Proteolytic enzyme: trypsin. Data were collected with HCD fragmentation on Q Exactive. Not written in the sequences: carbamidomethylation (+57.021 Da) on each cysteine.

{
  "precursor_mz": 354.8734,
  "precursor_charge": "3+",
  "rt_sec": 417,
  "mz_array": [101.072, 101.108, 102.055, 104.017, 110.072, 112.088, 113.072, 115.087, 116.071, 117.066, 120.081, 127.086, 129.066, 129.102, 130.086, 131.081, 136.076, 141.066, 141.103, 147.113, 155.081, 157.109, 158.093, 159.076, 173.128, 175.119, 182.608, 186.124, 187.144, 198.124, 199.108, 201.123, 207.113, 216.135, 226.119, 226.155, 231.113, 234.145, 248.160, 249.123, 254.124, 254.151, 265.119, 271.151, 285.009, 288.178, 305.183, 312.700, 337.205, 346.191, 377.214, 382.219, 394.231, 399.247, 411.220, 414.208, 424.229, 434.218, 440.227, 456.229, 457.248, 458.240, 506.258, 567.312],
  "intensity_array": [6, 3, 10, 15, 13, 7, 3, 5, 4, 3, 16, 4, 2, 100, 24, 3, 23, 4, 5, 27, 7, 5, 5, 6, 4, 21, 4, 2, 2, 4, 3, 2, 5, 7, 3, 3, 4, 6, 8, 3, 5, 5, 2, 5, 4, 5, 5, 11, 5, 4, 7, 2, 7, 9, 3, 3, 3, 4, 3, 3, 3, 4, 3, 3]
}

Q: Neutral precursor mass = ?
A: Take the m/z, subtract 1.00728, multiply what remains by 3, and you get 1061.598 Da.

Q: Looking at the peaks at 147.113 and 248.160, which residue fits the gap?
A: Observed 101.047, residue mass 101.048, matched to threonine (T).

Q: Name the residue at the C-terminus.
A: Lysine (K).

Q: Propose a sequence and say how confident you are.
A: KNRPGVYTK [high, 99%]

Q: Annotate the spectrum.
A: 147.113 [y1] | 248.160 [y2] | 411.220 [y3] | 567.312 [y5] | 399.247 [b3] | 129.102 [y1-H2O] | 130.086 [y1-NH3] | 116.071 [y2-NH3^2+] | 226.119 [b2-NH3] | 113.072 [b2-H2O^2+] | 382.219 [b3-NH3] | 101.108 [a1] | 254.151 [PGV internal] | 112.088 [Imm-R-NH3] | 136.076 [Imm-Y]

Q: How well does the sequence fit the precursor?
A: Compared with the calculated m/z (354.8733), the error amounts to +0.2 ppm.

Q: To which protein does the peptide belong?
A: Trypsin-2 (PRSS2, P07478), residues 223 to 231; it is shared, with other genes numbering 1.

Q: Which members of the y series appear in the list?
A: y1, y2, y3 and y5.

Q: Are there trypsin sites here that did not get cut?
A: Missed cleavages: 1; C-terminal to K1.